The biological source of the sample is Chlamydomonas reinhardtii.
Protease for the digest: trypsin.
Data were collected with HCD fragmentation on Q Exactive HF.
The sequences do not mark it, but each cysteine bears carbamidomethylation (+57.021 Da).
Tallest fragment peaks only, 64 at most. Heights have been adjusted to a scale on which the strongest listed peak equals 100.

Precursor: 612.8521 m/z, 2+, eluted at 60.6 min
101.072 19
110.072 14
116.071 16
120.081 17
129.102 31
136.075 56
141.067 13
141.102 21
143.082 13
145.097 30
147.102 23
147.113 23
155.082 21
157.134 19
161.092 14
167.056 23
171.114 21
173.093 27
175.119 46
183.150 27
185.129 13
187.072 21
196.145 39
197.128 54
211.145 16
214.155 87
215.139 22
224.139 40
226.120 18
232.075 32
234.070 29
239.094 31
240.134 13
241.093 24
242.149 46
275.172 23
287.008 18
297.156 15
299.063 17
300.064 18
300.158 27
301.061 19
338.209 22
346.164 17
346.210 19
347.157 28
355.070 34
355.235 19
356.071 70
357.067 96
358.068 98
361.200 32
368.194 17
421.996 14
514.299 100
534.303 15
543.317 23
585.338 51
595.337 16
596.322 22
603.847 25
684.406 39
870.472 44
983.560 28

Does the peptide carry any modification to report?
No, there is none to report.

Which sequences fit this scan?
  QLLGEVAPAAGAK: 0.99

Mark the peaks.
514.299 = y6+, 214.155 = a2+, 585.338 = y7+, 242.149 = b2+, 870.472 = y10+, 224.139 = b2-H2O+, 684.406 = y8+, 129.102 = y1-H2O+, 983.560 = y11+, 300.158 = internal-LGE, 603.847 = p-H2O++, 147.113 = y1+, 275.172 = y3+, 338.209 = b3-NH3+, 346.210 = y4+, 355.235 = b3+, 101.072 = a1+, 368.194 = internal-PAAGA, 297.156 = internal-PAAG, 240.134 = internal-APA

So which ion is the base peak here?
For m/z 514.299, the assignment is y6+: the last 6 residues (PAAGAK), charge 1+.

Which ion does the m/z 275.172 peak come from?
At m/z 275.172 the ion is y3+, which denotes the last 3 residues (GAK), charge 1+.

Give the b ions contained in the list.
b2 and b3.

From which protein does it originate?
Protein kinase domain-containing protein (CHLRE_03g164250v5, A0A2K3DWM0), residues 522 to 534.